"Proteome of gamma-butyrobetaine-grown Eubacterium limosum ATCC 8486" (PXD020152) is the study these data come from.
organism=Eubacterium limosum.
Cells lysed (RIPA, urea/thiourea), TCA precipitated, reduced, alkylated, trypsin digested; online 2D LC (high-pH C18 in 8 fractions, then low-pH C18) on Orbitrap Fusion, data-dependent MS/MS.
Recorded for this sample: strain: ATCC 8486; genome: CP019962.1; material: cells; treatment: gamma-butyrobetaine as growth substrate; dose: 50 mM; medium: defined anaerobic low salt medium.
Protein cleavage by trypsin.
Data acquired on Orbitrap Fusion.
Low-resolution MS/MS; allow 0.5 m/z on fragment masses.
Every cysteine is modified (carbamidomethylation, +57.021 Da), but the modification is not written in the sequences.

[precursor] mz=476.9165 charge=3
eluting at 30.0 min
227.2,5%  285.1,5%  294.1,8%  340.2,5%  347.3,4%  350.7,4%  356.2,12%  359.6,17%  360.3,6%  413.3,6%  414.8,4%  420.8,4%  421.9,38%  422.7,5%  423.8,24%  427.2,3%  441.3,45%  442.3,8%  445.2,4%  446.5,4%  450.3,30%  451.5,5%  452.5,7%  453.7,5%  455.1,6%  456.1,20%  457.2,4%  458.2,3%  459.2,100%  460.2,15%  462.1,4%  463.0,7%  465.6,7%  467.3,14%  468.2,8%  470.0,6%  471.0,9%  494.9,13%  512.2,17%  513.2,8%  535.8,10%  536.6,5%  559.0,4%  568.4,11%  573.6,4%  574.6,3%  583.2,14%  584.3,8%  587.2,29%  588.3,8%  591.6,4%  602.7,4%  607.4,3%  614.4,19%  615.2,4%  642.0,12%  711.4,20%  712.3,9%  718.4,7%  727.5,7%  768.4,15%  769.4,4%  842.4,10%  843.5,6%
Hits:
1) RTN(deam)TIMQAAFFK: fairly high, 95%
Theoretical neutral mass: 1427.7231 Da
Precursor error: +3.2 ppm
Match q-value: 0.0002
Order not shown by the fragments: R1-I5
Peak assignments:
y6++: 356.2
b6++: 359.6
y7++: 421.9
b7++: 423.8
y3+: 441.3
y3+ isotope: 442.3
b8-H2O++: 450.3
b4-H2O+: 456.1
b8++: 459.2
prec-H2O+++: 471.0
b9++: 494.9
y4+: 512.2
y4+ isotope: 513.2
b10++: 568.4
y5+: 583.2
b5+: 587.2
b5+ isotope: 588.3
b11++: 642.0
y6+: 711.4
y6+ isotope: 712.3
b6+: 718.4
y7+: 842.4
y7+ isotope: 843.5